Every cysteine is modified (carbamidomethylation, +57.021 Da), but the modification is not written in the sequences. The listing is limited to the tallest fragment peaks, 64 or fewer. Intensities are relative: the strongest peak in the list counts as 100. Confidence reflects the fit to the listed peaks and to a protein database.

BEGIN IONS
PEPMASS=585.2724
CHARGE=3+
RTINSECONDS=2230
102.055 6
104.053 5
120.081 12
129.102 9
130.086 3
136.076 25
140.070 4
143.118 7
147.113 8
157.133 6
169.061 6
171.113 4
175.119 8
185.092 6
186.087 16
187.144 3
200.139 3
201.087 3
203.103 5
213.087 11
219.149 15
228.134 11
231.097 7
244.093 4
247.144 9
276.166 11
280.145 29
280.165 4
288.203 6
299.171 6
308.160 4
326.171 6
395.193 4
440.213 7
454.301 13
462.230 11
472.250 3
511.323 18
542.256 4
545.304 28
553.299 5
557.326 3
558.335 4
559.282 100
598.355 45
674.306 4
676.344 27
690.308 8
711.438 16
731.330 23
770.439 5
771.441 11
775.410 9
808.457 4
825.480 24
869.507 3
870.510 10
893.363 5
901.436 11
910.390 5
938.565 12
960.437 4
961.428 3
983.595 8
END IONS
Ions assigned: 175.119 y1 +R; 276.166 y2 +T; 462.230 y4 +GE; 559.282 y5 +P; 280.145 y5^2; 674.306 y6 +D; 731.330 y7 +G; 901.436 y9 +GI; 247.144 b2 +VF; 690.308 b6; 910.390 b8 +YG; 542.256 y5-NH3; 893.363 b8-NH3; 219.149 a2; 228.134 GIG internal; 102.055 immonium E; 120.081 immonium F; 136.076 immonium Y
Proposed sequence: VFAENEYGIGDPGETR 99%
Modified residues: none
Mass error: -0.1 ppm
Matched intensity: 42%
Backbone bonds with an ion: 10 of 15
Protein's organism: Homo sapiens
Observed mass: 1752.795 Da
Order taken from the database: V1-F2, A3-E6, G13-E14
Further peaks fit a co-eluting peptide: GQLVVNPEALK, charge 2, m/z 584.34; its peaks: 147.113 y1; 186.087 b2; 299.171 b3; 557.326 y5; 770.439 y7; 869.507 y8

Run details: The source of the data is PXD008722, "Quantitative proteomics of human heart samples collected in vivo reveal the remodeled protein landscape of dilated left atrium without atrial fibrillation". Derived from Homo sapiens. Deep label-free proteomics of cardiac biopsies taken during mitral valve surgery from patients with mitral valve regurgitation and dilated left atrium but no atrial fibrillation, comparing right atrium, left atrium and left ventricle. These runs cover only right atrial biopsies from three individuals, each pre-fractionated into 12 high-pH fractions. The sample was digested using trypsin. Fragmentation: HCD; instrument: Q Exactive.